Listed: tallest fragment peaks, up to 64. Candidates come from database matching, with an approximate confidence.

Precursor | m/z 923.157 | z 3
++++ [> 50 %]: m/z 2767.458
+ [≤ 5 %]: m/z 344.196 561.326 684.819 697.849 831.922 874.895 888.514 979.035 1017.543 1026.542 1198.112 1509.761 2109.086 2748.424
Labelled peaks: {"561.326": "y5+", "888.514": "y8+", "1017.543": "y9+", "1509.761": "b13+", "1026.542": "y18-H2O++", "2767.458": "p+"}
Possible peptides:
#1 DIDVVRDPVEEELLKEVEVIEATK (confidence 60%)
Measured neutral mass: 2766.449 Da

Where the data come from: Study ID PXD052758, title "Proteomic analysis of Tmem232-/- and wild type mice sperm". Species sampled: Mus musculus. Enzyme used for proteolysis: trypsin. Instrument = timsTOF Pro. Charge deconvolution was applied to those fragments whose charge was readable.